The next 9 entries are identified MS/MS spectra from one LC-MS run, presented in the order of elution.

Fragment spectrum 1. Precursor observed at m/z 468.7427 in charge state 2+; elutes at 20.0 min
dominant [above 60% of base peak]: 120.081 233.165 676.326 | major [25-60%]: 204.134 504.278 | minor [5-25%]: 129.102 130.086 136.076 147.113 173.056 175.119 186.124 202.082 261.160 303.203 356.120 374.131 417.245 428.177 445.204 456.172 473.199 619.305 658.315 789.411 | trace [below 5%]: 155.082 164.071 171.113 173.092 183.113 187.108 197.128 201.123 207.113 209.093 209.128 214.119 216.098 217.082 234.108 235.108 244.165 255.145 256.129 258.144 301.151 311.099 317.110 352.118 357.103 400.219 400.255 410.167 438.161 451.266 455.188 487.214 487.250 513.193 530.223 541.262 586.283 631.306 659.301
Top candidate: FLGDSNVGK
Probability correct: 0.99
Error: -0.4 ppm | Bonds covered: 8 of 8 | Observed mass: 935.471 Da
What each peak is: 120.081 (immonium F); 129.102 (y1-H2O); 130.086 (y1-NH3); 147.113 (y1); 171.113 (int LG); 173.056 (int GD); 186.124 (y2-H2O); 187.108 (y2-NH3); 202.082 (int SN); 204.134 (y2); 209.128 (y4²⁺); 214.119 (int NV); 233.165 (a2); 261.160 (b2); 301.151 (y6-H2O²⁺); 303.203 (y3); 317.110 (int DSN); 374.131 (int GDSN); 400.219 (y4-NH3); 417.245 (y4); 487.250 (y5-NH3); 504.278 (y5); 619.305 (y6); 658.315 (y7-H2O); 659.301 (y7-NH3); 676.326 (y7); 789.411 (y8)

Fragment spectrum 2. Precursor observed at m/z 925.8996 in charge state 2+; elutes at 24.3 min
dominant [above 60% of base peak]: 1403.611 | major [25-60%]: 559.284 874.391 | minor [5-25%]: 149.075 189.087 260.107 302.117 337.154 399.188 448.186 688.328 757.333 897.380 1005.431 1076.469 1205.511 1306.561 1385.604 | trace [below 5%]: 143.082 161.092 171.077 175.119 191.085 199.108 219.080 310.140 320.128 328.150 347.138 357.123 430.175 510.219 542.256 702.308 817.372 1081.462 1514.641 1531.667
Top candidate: TSMQPTEAMGEEPSRAE
Probability correct: 0.99
Error: +1.3 ppm | Bonds covered: 11 of 16 | Observed mass: 1849.785 Da
What each peak is: 161.092 (a2); 171.077 (b2-H2O); 189.087 (b2); 191.085 (int SM-CO); 199.108 (int PT); 219.080 (int SM); 260.107 (int MQ); 302.117 (b3-H2O); 310.140 (int PTE-H2O); 320.128 (b3); 328.150 (int PTE); 347.138 (int SMQ); 399.188 (int PTEA); 430.175 (b4-H2O); 448.186 (b4); 542.256 (y5-NH3); 559.284 (y5); 688.328 (y6); 702.308 (y13²⁺); 817.372 (y7); 874.391 (y8); 1005.431 (y9); 1076.469 (y10); 1205.511 (y11); 1306.561 (y12); 1385.604 (y13-H2O); 1403.611 (y13); 1514.641 (y14-NH3); 1531.667 (y14)

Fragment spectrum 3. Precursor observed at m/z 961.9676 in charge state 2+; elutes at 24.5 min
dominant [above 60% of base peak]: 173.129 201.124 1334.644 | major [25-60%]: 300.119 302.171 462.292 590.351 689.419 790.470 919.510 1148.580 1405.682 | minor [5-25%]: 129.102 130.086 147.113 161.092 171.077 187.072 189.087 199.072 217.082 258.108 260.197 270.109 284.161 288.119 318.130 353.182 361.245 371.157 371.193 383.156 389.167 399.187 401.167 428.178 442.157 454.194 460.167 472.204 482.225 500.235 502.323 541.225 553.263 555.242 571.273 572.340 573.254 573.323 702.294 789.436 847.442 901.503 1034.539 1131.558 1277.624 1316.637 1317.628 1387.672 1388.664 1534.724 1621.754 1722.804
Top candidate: TVTSEAGENDETVQTTLK
Probability correct: 0.99
Error: +4.7 ppm | Bonds covered: 16 of 17 | Observed mass: 1921.921 Da
What each peak is: 129.102 (y1-H2O); 130.086 (y1-NH3); 147.113 (y1); 161.092 (int TS-CO); 171.077 (int TS-H2O); 173.129 (a2); 187.072 (int GE); 189.087 (int TS); 199.072 (int SE-H2O); 201.124 (b2); 217.082 (int SE); 258.108 (int EAG); 260.197 (y2); 270.109 (int SEA-H2O); 284.161 (b3-H2O); 288.119 (int SEA); 300.119 (int TSE-H2O); 302.171 (b3); 318.130 (int TSE); 361.245 (y3); 371.193 (b4-H2O); 389.167 (int TSEA); 460.167 (int NDET); 462.292 (y4); 500.235 (b5-H2O); 571.273 (b6-H2O); 572.340 (y5-H2O); 573.323 (y5-NH3); 590.351 (y5); 689.419 (y6); 790.470 (y7); 901.503 (y8-H2O); 919.510 (y8); 1034.539 (y9); 1131.558 (y10-NH3); 1148.580 (y10); 1277.624 (y11); 1316.637 (y12-H2O); 1317.628 (y12-NH3); 1334.644 (y12); 1387.672 (y13-H2O); 1388.664 (y13-NH3); 1405.682 (y13); 1534.724 (y14); 1621.754 (y15); 1722.804 (y16)

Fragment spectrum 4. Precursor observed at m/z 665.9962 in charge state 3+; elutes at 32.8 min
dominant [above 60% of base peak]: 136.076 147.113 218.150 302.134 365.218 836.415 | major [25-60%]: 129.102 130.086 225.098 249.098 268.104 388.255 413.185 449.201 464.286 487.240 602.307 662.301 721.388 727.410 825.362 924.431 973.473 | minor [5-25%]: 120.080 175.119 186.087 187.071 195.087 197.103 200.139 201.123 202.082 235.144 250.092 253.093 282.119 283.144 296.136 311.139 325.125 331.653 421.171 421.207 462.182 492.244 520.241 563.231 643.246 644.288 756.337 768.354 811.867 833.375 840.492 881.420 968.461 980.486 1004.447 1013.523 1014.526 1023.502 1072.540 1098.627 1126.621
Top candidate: [Carbamyl]-SHGHTVYVVHDGFEGLAK
Probability correct: 0.99
Error: +3.5 ppm | Bonds covered: 14 of 17 | Observed mass: 1994.967 Da
What each peak is: 120.080 (immonium F); 129.102 (y1-H2O); 130.086 (y1-NH3); 136.076 (immonium Y); 147.113 (y1); 187.071 (int EG); 195.087 (int HG); 200.139 (y2-H2O); 201.123 (y2-NH3); 218.150 (y2); 225.098 (int HD-CO); 250.092 (b2-H2O); 253.093 (int HD); 268.104 (b2); 282.119 (b5²⁺); 296.136 (int GHT); 325.125 (b3); 331.653 (b6²⁺); 388.255 (y4); 413.185 (b7²⁺); 462.182 (b4); 487.240 (y9²⁺); 563.231 (b5); 644.288 (b6-H2O); 662.301 (b6); 721.388 (y7); 825.362 (b7); 833.375 (b15²⁺); 836.415 (y8); 924.431 (b8); 973.473 (y9); 1023.502 (b9); 1072.540 (y10)

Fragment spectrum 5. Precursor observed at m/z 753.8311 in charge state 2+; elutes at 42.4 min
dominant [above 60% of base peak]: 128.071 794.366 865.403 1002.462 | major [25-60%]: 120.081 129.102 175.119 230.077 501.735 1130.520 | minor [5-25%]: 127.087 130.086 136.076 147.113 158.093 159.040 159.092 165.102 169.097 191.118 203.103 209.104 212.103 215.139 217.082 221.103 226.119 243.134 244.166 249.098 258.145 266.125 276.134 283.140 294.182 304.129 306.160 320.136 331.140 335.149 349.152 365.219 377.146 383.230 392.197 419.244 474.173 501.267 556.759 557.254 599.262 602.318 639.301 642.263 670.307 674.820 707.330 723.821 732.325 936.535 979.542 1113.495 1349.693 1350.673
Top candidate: [Carbamyl]-DAFQHASC[Carbamidomethyl]QLMR
Probability correct: 0.99
Error: -1.8 ppm | Bonds covered: 10 of 11 | Observed mass: 1505.648 Da
What each peak is: 120.081 (immonium F); 158.093 (y1-NH3); 159.040 (b1); 175.119 (y1); 209.104 (int HA); 230.077 (b2); 266.125 (int QH); 276.134 (int FQ); 306.160 (y2); 349.152 (a3); 377.146 (b3); 419.244 (y3); 501.735 (y8²⁺); 556.759 (y9-H2O²⁺); 557.254 (y9-NH3²⁺); 639.301 (y10²⁺); 642.263 (b5); 674.820 (y11²⁺); 707.330 (y5); 794.366 (y6); 865.403 (y7); 1002.462 (y8); 1113.495 (y9-NH3); 1130.520 (y9)

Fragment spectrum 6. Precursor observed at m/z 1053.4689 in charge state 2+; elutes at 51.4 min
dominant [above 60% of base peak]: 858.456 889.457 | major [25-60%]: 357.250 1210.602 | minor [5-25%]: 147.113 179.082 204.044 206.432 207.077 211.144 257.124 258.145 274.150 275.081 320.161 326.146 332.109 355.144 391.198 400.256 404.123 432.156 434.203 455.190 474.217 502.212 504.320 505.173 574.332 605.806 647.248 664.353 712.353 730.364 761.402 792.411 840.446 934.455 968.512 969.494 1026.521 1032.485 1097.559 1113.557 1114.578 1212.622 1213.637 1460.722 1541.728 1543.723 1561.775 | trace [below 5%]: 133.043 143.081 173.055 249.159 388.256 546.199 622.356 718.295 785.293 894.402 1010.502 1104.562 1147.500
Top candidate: [Carbamyl]-YLNMSEDPSHPSMALNTR
Probability correct: 0.99
Error: -3.5 ppm | Bonds covered: 9 of 17 | Observed mass: 2104.923 Da
What each peak is: 179.082 (a1); 207.077 (b1); 320.161 (b2); 332.109 (int SED); 434.203 (b3); 574.332 (y5); 605.806 (y11²⁺); 792.411 (y7); 889.457 (y8); 1026.521 (y9); 1113.557 (y10); 1210.602 (y11)

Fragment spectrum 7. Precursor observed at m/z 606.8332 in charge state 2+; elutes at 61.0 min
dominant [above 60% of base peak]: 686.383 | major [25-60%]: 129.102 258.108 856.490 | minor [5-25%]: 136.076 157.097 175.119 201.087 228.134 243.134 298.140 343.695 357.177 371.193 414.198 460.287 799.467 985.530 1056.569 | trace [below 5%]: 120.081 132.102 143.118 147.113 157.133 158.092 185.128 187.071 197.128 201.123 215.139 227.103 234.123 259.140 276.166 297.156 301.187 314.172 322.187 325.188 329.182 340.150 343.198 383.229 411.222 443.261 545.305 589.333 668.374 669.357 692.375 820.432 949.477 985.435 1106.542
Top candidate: [Carbamyl]-IAEGIPEALTR
Probability correct: 0.99
Error: +0.7 ppm | Bonds covered: 9 of 10 | Observed mass: 1211.652 Da
What each peak is: 129.102 (a1); 157.097 (b1); 157.133 (int AL-CO); 158.092 (y1-NH3); 175.119 (y1); 185.128 (int AL); 187.071 (int EG); 197.128 (int LT-H2O); 201.087 (int AE); 215.139 (int LT); 227.103 (int PE); 228.134 (b2); 258.108 (int AEG); 259.140 (y2-NH3); 276.166 (y2); 298.140 (int PEA); 314.172 (int EAL); 329.182 (a3); 343.695 (y6²⁺); 357.177 (b3); 371.193 (int AEGI); 411.222 (int IPEA); 414.198 (b4); 443.261 (y4-NH3); 460.287 (y4); 589.333 (y5); 668.374 (y6-H2O); 669.357 (y6-NH3); 686.383 (y6); 799.467 (y7); 856.490 (y8); 985.530 (y9); 1056.569 (y10)

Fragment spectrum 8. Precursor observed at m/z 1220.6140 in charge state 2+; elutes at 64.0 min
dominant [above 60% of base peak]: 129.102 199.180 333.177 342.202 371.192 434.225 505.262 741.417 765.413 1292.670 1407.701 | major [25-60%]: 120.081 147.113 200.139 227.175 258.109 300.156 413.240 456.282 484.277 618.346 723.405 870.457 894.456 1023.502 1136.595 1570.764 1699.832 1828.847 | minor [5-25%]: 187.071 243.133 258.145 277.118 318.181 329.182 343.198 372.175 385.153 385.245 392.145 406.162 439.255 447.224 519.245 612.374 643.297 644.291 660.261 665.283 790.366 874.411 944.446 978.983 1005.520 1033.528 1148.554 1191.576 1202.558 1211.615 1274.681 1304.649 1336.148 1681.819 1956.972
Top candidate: LIDAAKEEYN[Deamidated]GVIEEFLATGEK
Probability correct: 0.99
Error: +3.2 ppm | Bonds covered: 18 of 21 | Observed mass: 2439.213 Da
What each peak is: 120.081 (immonium F); 129.102 (y1-H2O); 147.113 (y1); 187.071 (int DA); 199.180 (a2); 200.139 (int AK); 227.175 (b2); 243.133 (int IE); 258.109 (int DAA); 258.145 (y2-H2O); 277.118 (int EF); 300.156 (int IDA); 329.182 (int AKE); 333.177 (y3); 342.202 (b3); 343.198 (int LATG); 371.192 (int IDAA); 372.175 (int IEE); 385.245 (a4); 406.162 (int EEF); 413.240 (b4); 434.225 (y4); 456.282 (a5); 484.277 (b5); 505.262 (y5); 519.245 (int IEEF); 612.374 (b6); 618.346 (y6); 723.405 (b7-H2O); 741.417 (b7); 765.413 (y7); 870.457 (b8); 894.456 (y8); 978.983 (y17²⁺); 1005.520 (a9); 1023.502 (y9); 1033.528 (b9); 1136.595 (y10); 1148.554 (b10); 1211.615 (prec-H2O²⁺); 1292.670 (y12); 1304.649 (b12); 1407.701 (y13); 1570.764 (y14); 1828.847 (y16)

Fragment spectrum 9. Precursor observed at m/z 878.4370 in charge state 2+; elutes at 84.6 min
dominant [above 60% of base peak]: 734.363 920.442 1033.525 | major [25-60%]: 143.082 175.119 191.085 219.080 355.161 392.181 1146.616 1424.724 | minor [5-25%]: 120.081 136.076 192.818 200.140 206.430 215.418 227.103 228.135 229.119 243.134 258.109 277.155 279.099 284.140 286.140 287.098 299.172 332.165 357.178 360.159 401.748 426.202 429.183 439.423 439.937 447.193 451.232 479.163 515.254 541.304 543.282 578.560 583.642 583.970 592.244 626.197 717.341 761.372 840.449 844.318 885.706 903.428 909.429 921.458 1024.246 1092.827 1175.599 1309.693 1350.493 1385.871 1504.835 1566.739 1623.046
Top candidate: SMIDYLIWPWFER
Probability correct: 0.85
Error: +5.9 ppm | Bonds covered: 9 of 12 | Observed mass: 1754.859 Da
What each peak is: 120.081 (immonium F); 136.076 (immonium Y); 175.119 (y1); 191.085 (a2); 219.080 (b2); 229.119 (int ID); 277.155 (int YL); 279.099 (int DY); 284.140 (int WP); 332.165 (b3); 360.159 (int MID); 392.181 (int IDY); 429.183 (b4-H2O); 447.193 (b4); 451.232 (y3); 592.244 (b5-H2O); 717.341 (y5-NH3); 734.363 (y5); 903.428 (y6-NH3); 920.442 (y6); 1033.525 (y7); 1146.616 (y8); 1309.693 (y9); 1424.724 (y10)

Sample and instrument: Sample from Homo sapiens. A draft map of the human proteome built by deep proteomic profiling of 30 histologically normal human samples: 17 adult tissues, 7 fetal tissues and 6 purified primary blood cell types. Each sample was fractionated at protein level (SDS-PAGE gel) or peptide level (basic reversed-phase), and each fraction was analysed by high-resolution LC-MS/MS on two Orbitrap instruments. Experimental condition: clinical group: histologically normal; time: adult; material: monocytes; extract: basic reversed-phase peptide fractionation; method: basic reversed-phase fractionation, LTQ Orbitrap Elite; fraction: 10. These are HCD spectra.